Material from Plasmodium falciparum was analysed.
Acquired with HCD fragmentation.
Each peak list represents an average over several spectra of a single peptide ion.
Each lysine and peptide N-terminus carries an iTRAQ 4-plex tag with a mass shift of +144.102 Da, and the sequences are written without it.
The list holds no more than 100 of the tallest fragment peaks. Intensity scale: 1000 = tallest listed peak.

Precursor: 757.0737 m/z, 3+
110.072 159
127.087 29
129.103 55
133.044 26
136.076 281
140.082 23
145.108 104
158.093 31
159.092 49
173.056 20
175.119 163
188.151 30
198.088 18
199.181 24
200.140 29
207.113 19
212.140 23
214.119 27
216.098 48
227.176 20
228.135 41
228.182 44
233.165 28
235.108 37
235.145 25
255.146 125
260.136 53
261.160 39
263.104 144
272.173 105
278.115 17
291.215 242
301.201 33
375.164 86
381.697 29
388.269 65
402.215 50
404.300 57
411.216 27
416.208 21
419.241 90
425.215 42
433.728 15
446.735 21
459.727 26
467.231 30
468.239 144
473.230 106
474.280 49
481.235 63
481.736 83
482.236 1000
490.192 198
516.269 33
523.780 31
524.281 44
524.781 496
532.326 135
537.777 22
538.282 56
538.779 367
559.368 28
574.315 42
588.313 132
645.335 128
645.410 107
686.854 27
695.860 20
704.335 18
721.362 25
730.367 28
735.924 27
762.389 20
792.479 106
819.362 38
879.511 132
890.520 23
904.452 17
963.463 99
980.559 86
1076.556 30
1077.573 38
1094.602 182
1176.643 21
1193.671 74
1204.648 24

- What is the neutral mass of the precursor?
  2268.199 Da, calculated as (m/z − 1.00728) × 3.

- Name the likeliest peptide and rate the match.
  DDDKSNIVNTSFLLFPR, probability 0.99

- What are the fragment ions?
  175.119 y1 +R, 272.173 y2 +P, 419.241 y3 +F, 532.326 y4 +L, 645.410 y5 +L, 792.479 y6 +F, 879.511 y7 +S, 980.559 y8 +T, 1094.602 y9 +N, 1193.671 y10 +V, 890.520 y14²⁺, 260.136 b1 +D, 375.164 b2 +D, 490.192 b3 +D, 762.389 b4 +K, 381.697 b4²⁺, 425.215 b5²⁺ +S, 963.463 b6 +N, 482.236 b6²⁺, 1076.556 b7 +I, 538.779 b7²⁺, 588.313 b8²⁺ +V, 645.335 b9²⁺ +N, 695.860 b10²⁺ +T, 158.093 y1-NH3, 255.146 y2-NH3, 402.215 y3-NH3, 1077.573 y9-NH3, 1176.643 y10-NH3, 416.208 b5-H2O²⁺, 473.230 b6-H2O²⁺, 686.854 b10-H2O²⁺, 730.367 b11-H2O²⁺, 198.088 int(NT-H2O), 199.181 int(LL-CO), 200.140 int(NI-CO), 207.113 int(SF-CO), 214.119 int(VN), 216.098 int(NT), 227.176 int(LL), 228.135 int(NI), 233.165 int(FL-CO), 235.108 int(SF), 261.160 int(FL), 474.280 int(KSN), 145.108 cleaved tag

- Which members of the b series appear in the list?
  b1, b2, b3, b4, b5, b6, b7, b8, b9 and b10.

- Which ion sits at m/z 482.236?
  m/z 482.236 is assigned as b6²⁺, that is, the first 6 residues (DDDKSN), charge 2+.

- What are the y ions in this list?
  y1, y2, y3, y4, y5, y6, y7, y8, y9, y10 and y14.